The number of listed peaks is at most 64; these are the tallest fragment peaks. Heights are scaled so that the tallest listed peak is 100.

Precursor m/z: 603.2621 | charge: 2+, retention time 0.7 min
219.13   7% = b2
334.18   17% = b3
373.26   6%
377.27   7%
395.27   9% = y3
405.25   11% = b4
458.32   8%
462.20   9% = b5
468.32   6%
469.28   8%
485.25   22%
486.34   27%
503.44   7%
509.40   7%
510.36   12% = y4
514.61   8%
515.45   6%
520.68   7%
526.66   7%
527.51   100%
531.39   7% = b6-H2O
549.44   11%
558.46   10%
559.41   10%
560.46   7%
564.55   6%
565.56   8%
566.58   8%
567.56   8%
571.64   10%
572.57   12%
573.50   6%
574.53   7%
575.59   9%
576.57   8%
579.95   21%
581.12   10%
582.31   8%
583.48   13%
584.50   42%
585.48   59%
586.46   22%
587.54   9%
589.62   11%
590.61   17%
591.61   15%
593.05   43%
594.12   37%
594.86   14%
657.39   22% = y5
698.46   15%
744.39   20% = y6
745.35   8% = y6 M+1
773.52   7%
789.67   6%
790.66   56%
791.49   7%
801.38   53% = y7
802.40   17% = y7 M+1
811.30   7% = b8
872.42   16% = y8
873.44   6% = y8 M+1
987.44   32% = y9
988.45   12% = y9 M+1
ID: FADAGSFDYGR
Confidence in the match: secure, 99%
Molecular formula: C54H72N14O18
Calculated mass: 1204.5149 Da
Mass error: -4.4 ppm
Intensity explained: 26%
Cleavages seen: 7 of 10
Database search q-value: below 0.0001
Order not fixed by the main ion series: F1-A2, Y9-R11

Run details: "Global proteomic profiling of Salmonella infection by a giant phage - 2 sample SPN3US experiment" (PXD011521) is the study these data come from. Digestion enzyme: trypsin. Note that the instrument was LTQ Orbitrap Velos. The fragment scans are low resolution (about ±0.5 m/z).